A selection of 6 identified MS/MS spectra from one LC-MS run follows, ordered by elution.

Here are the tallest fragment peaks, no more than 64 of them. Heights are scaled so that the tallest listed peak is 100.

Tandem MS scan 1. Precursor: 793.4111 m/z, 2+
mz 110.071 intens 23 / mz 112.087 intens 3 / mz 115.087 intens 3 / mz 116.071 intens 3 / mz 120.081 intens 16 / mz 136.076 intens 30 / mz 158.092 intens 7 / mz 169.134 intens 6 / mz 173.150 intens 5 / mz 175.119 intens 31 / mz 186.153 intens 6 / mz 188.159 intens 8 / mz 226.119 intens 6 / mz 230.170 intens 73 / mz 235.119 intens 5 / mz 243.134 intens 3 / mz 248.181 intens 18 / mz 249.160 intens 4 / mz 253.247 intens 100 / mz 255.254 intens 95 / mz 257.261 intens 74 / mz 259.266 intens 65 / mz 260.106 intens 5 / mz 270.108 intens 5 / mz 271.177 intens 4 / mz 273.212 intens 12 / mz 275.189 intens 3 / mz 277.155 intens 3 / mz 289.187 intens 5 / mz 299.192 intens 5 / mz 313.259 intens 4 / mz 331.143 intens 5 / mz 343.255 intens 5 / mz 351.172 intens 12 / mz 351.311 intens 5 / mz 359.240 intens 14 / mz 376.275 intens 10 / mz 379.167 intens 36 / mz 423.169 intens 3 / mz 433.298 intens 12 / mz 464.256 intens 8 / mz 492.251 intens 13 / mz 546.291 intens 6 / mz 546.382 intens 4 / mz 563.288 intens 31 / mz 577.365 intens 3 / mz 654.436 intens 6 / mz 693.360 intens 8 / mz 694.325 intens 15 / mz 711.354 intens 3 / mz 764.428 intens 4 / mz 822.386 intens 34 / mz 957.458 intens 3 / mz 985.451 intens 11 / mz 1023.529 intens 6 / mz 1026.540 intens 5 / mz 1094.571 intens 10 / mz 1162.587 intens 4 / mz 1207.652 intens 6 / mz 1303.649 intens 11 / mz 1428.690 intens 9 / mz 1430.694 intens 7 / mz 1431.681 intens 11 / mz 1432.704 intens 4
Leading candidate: [+229.1629]-C[+45.9877]IAMQYLEAIR [strong, 90%]
Annotation: 230.170 (intact tag) | 379.167 (b1) | 822.386 (b5) | 175.119 (y1) | 563.288 (b3) | 136.076 (Imm-Y) | 694.325 (b4) | 359.240 (y3) | 492.251 (b2) | 351.172 (a1) | 985.451 (b6) | 1094.571 (y9) | 464.256 (a2) | 158.092 (y1-NH3) | 1023.529 (y8) | 1207.652 (y10) | 331.143 (internal-AMQ) | 271.177 (y2-NH3) | 764.428 (y6) | 957.458 (a6) | 112.087 (Imm-R-NH3) | 423.169 (internal-MQY)

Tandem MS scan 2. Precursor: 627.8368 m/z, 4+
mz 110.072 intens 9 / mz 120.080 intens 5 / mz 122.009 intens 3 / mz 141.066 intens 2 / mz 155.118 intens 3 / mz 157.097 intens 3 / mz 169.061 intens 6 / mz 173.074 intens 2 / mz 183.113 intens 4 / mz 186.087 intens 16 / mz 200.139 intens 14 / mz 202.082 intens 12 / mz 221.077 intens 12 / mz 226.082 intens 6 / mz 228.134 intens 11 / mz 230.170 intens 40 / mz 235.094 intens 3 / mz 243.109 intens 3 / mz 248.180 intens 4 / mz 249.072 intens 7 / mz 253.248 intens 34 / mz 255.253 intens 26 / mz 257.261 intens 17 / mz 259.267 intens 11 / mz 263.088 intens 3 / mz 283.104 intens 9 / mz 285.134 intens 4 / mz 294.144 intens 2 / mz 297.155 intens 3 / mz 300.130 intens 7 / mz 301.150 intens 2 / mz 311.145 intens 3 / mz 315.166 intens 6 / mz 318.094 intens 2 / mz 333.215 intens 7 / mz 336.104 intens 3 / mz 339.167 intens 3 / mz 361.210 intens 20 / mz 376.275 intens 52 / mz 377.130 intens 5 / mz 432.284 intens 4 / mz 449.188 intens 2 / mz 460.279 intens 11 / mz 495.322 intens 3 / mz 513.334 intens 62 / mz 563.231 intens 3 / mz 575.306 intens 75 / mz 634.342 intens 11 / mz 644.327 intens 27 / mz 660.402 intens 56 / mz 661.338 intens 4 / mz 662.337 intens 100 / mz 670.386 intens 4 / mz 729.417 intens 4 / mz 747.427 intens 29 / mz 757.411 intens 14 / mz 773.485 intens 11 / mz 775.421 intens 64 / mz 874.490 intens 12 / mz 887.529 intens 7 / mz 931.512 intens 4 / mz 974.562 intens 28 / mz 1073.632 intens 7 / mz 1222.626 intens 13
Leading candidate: [+229.1629]-MVDSLVGQNLC[+45.9877]VSNIFHK[+229.1629] [strong, 90%]
Annotation: 662.337 (b4) | 575.306 (b3) | 775.421 (b5) | 513.334 (y2) | 660.402 (y3) | 376.275 (y1) | 230.170 (intact tag) | 747.427 (a5) | 974.562 (y6) | 644.327 (b4-H2O) | 361.210 (b1) | 186.087 (internal-GQ) | 200.139 (internal-NL-CO) | 757.411 (b5-H2O) | 1222.626 (y8) | 221.077 (internal-C[+45.9877]V-CO) | 202.082 (internal-SN) | 874.490 (b6) | 460.279 (b2) | 228.134 (internal-NL) | 773.485 (y4) | 634.342 (a4) | 110.072 (Imm-H) | 887.529 (y5) | 249.072 (internal-C[+45.9877]V) | 1073.632 (y7) | 300.130 (internal-GQN) | 333.215 (a1) | 315.166 (internal-SNI) | 120.080 (Imm-F) | 377.130 (internal-NLC[+45.9877]) | 931.512 (b7) | 285.134 (internal-FH) | 432.284 (a2) | 263.088 (internal-LC[+45.9877]) | 235.094 (internal-LC[+45.9877]-CO) | 495.322 (y2-H2O) | 157.097 (internal-VG) | 297.155 (internal-SNI-H2O) | 336.104 (internal-C[+45.9877]VS) | 243.109 (internal-QN) | 449.188 (internal-LC[+45.9877]VS) | 301.150 (internal-VSN) | 318.094 (internal-C[+45.9877]VS-H2O)

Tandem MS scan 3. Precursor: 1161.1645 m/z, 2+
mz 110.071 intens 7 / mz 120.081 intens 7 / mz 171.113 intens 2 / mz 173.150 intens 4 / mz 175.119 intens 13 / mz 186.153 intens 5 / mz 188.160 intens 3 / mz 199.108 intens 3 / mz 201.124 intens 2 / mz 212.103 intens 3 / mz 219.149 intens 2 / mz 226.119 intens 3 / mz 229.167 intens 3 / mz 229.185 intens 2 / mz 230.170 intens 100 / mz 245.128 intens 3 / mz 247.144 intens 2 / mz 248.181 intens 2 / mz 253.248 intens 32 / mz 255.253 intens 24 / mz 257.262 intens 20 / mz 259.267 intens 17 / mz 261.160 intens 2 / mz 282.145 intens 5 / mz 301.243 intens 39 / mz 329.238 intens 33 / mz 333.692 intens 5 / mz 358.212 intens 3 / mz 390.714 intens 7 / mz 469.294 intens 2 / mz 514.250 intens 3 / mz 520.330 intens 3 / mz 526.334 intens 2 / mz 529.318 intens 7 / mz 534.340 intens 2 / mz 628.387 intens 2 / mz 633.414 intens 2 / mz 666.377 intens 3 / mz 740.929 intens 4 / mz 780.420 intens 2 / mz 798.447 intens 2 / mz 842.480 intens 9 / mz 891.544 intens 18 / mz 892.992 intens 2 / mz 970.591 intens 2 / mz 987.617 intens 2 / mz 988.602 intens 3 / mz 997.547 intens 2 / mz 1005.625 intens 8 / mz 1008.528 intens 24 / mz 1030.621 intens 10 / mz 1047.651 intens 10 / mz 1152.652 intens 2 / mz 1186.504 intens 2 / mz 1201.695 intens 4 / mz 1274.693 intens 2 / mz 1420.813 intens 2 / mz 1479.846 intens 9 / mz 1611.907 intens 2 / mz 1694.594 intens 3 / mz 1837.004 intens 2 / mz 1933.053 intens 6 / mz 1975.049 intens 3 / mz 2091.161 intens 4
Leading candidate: (tmt)-VPTTVDFVADRPFLFVIR [strong, 90%]
Annotation: 230.170 (intact tag) | 301.243 (a1) | 329.238 (b1) | 891.544 (y7) | 175.119 (y1) | 1047.651 (y8) | 1030.621 (y8-NH3) | 1479.846 (y12) | 842.480 (b6) | 120.081 (Imm-F) | 358.212 (internal-PFL) | 514.250 (internal-PTTVD) | 1152.652 (prec-NH3++) | 534.340 (y4) | 1274.693 (b10) | 628.387 (b4)

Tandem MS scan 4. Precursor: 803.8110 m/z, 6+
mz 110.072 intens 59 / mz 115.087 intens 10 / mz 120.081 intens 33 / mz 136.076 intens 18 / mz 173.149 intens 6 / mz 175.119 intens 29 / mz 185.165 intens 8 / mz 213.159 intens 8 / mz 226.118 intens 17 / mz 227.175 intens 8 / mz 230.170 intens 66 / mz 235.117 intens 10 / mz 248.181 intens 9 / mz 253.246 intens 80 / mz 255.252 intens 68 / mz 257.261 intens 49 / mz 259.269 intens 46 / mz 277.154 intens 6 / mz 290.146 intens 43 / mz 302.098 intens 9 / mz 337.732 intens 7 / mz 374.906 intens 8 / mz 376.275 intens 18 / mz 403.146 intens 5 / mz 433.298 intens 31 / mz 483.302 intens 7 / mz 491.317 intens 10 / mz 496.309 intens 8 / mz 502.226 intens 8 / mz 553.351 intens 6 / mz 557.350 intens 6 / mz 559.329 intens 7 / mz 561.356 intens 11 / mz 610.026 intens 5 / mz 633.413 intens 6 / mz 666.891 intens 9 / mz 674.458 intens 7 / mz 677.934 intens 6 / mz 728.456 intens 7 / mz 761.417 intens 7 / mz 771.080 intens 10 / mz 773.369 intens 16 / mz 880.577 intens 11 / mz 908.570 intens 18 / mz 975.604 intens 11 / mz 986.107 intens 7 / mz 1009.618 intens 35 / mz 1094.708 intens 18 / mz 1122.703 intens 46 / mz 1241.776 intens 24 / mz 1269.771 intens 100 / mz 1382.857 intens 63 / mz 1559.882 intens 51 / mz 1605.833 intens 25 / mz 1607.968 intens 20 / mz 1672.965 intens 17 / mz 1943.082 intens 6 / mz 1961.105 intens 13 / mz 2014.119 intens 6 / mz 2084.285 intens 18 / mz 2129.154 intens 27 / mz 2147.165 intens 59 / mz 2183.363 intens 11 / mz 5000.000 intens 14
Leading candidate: (tmt)-SK(tmt)PHTIFLPQHTDADYILVVLSGK(tmt)AILTVLK(tmt)PDDR [strong, 90%]
Annotation: 1269.771 (b7) | 230.170 (intact tag) | 1382.857 (b8) | 2147.165 (b15) | 110.072 (Imm-H) | 1122.703 (b6) | 290.146 (y2) | 1009.618 (b5) | 120.081 (Imm-F) | 175.119 (y1) | 2129.154 (b15-H2O) | 1241.776 (a7) | 1607.968 (b10) | 908.570 (b4) | 136.076 (Imm-Y) | 1094.708 (a6) | 2084.285 (y15) | 226.118 (internal-PQ) | 1961.105 (b13) | 2183.363 (y16) | 880.577 (a4) | 235.117 (internal-PH) | 302.098 (internal-DAD) | 502.226 (y4) | 496.309 (b5-H2O++) | 213.159 (internal-LV) | 374.906 (b6+++) | 227.175 (internal-IL) | 185.165 (internal-LV-CO) | 986.107 (y14++) | 337.732 (b2++) | 728.456 (y16+++) | 674.458 (b2) | 1943.082 (b13-H2O) | 2014.119 (b14-H2O) | 277.154 (internal-YI) | 403.146 (internal-TDAD)

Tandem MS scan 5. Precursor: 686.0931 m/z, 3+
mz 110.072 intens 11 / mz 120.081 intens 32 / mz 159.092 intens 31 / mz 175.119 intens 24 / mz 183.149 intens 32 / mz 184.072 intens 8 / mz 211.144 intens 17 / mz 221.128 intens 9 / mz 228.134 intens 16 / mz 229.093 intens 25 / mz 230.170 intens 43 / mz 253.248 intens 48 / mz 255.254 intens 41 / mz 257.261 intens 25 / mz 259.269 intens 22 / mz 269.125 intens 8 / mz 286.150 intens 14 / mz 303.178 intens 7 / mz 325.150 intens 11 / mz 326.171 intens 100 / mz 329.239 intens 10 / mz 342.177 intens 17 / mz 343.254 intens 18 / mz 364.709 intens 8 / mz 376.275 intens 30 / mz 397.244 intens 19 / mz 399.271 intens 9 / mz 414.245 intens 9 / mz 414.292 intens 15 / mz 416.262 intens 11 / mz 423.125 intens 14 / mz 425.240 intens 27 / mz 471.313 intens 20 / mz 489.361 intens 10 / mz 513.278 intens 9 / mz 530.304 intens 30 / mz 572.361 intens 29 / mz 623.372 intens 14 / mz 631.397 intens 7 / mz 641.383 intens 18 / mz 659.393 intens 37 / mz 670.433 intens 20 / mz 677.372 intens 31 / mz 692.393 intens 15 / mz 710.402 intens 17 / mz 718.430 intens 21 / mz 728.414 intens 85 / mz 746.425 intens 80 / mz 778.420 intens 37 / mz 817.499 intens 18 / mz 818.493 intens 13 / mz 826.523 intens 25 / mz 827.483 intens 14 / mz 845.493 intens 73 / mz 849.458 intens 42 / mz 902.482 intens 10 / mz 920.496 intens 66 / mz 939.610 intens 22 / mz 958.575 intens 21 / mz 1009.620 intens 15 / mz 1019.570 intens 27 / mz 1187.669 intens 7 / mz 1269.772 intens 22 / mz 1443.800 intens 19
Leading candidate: (tmt)-VLLDVGLWISQNIK(tmt) [strong, 90%]
Annotation: 230.170 (intact tag) | 159.092 (Imm-W) | 376.275 (y1) | 826.523 (b6) | 939.610 (b7) | 670.433 (b4) | 818.493 (y5) | 489.361 (y2) | 329.239 (b1)
Looks chimeric with: (tmt)-LAGTSSVINNLPLDVVAATFNLQR [z=4] - 175.119 (y1) | 303.178 (y2) | 414.292 (b2) | 416.262 (y3) | 471.313 (b3) | 530.304 (y4) | 572.361 (b4) | 659.393 (b5) | 677.372 (y5) | 746.425 (b6) | 778.420 (y6) | 845.493 (b7) | 849.458 (y7) | 920.496 (y8) | 958.575 (b8) | 1019.570 (y9) | 1443.800 (y13)

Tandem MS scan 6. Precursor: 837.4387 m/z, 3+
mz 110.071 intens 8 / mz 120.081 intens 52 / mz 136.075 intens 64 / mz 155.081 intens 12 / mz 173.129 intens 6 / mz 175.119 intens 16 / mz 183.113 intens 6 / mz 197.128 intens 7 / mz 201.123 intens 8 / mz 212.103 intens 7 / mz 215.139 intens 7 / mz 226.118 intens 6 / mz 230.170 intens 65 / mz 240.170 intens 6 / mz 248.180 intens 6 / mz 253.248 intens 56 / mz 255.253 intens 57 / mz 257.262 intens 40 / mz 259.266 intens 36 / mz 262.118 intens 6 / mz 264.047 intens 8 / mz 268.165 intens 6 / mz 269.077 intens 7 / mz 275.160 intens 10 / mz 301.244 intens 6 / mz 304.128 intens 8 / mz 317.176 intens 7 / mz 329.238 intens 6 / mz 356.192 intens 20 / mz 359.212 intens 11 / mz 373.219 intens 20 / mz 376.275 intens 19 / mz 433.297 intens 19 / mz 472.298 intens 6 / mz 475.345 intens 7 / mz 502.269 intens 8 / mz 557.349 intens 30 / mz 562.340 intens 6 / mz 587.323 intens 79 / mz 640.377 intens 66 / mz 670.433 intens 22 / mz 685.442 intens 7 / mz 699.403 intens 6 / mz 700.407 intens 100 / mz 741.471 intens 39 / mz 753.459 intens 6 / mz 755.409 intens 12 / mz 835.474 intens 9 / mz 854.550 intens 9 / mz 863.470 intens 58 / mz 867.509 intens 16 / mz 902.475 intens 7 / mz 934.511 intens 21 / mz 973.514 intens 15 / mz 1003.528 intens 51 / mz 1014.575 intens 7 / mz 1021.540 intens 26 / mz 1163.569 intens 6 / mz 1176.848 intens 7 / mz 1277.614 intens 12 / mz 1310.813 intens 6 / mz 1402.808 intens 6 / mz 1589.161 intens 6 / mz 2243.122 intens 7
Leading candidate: [+229.1629]-ELDLYASLVNC[+45.9877]FNLPGLPTR [strong, 90%]
Annotation: 700.407 (b4) | 587.323 (b3) | 640.377 (y6) | 230.170 (intact tag) | 136.075 (Imm-Y) | 863.470 (b5) | 120.081 (Imm-F) | 1003.528 (b7-H2O) | 1021.540 (b7) | 934.511 (b6) | 373.219 (y3) | 356.192 (y3-NH3) | 175.119 (y1) | 867.509 (y8) | 155.081 (internal-PG) | 1277.614 (y11) | 359.212 (b1) | 835.474 (a5) | 201.123 (internal-SL) | 264.047 (internal-NC[+45.9877]) | 1014.575 (y9) | 753.459 (y7) | 472.298 (b2) | 183.113 (internal-SL-H2O) | 1163.569 (y10) | 173.129 (internal-SL-CO) | 268.165 (internal-LPG) | 262.118 (internal-FN)

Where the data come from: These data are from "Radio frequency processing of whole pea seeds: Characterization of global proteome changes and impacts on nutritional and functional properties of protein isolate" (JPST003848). Origin (species): Lathyrus oleraceus subsp. oleraceus. The sample: material: seed protein isolate. Proteolytic enzyme: trypsin. Source instrument: Q Exactive.